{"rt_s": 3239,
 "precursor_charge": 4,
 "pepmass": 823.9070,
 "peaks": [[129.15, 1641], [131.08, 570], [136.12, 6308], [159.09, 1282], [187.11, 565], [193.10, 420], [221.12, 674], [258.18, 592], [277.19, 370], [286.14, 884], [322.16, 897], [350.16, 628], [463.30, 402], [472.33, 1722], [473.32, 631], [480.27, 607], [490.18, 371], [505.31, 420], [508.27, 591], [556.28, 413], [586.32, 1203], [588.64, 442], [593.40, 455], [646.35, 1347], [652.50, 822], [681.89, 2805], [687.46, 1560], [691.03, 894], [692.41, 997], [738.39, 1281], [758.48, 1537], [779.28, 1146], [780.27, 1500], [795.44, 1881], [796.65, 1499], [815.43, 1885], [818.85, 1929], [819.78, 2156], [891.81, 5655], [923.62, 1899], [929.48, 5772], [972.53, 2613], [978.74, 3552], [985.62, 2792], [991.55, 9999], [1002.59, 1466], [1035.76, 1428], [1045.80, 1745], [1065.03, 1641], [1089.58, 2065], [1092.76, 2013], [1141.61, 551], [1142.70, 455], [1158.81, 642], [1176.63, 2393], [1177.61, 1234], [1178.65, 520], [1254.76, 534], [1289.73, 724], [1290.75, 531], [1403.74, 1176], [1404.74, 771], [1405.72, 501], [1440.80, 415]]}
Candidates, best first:
1) TGYGELNGNAGEREISLKNLSSDEATNPISR [0.99]
Bond coverage: 15 of 30
From protein: FMR1-interacting protein NUFIP2 (NUFIP2, Q7Z417)
Measured neutral mass: 3291.599 Da
Stretches of unproven order: T1-G2, N7-A10, G11-K18, D23-E24, P28-R31
Assignments: a2 (131.08); Y immonium (136.12); b2 (159.09); b3 (322.16); y4 (472.33); y4 isotope (473.32); a5 (480.27); b5-H2O (490.18); b5 (508.27); y5 (586.32); a6 (593.40); y6 (687.46); y7 (758.48); prec-H2O 4+ (819.78); y25 3+ (891.81); y26 3+ (929.48); y27 3+ (972.53); y18-H2O 2+ (978.74); y28 3+ (991.55); y9 (1002.59); y29 3+ (1045.80); y10 (1089.58); y21 2+ (1158.81); y11 (1176.63); y11 isotope (1177.61); y12 (1289.73); y12 isotope (1290.75); y13 (1403.74); y13 isotope (1404.74)

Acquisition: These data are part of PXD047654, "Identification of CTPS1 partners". Derived from Homo sapiens. Sample details: strain: HEK293T; material: cells; extract: GFP-Trap immunoprecipitate, on-bead tryptic digest. Digestion of the proteins employed trypsin. Spectra were recorded on Orbitrap Fusion using HCD fragmentation. Fragments were measured at unit resolution, so match them within 0.5 m/z.